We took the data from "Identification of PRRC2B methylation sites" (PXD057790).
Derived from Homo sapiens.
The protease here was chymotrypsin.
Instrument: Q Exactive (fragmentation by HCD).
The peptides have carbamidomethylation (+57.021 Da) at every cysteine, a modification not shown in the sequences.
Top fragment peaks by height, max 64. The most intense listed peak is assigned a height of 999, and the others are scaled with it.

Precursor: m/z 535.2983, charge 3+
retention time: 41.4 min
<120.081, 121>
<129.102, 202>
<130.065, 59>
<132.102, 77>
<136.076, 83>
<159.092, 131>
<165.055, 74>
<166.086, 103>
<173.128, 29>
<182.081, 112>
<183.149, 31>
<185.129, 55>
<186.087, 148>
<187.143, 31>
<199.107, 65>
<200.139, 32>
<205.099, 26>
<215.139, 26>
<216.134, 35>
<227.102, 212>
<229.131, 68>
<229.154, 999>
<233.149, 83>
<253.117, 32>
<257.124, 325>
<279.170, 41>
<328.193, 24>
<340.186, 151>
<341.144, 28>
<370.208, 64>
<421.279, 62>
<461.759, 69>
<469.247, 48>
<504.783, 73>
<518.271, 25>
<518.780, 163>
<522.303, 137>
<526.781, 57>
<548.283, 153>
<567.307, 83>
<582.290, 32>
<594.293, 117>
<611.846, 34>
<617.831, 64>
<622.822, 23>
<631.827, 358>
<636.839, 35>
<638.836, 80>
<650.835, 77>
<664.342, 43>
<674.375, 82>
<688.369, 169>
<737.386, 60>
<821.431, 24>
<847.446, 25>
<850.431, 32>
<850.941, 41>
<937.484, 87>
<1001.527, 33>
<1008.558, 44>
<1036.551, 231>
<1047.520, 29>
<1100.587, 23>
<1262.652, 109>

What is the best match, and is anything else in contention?
SKGHRIEEVPELPL
P(correct): 99%

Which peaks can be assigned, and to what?
132.102 -> y1, 199.107 -> b2-NH3, 216.134 -> b2, 229.154 -> y2, 340.186 -> internal PEL, 469.247 -> b8 2+, 518.780 -> b9 2+, 567.307 -> b10 2+, 622.822 -> b11-H2O 2+, 631.827 -> b11 2+, 688.369 -> b12 2+, 937.484 -> b8, 1008.558 -> a9, 1036.551 -> b9, 1262.652 -> b11

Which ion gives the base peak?
m/z: 229.154 | Ion: y2 | Description: the last 2 residues (PL), charge 1+

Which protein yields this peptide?
Large ribosomal subunit protein uL4 (RPL4, P36578), residues 139 to 152.

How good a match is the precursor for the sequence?
The calculated m/z equals 535.2983; accordingly, the error equals +0.1 ppm.

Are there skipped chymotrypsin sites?
Count: 0.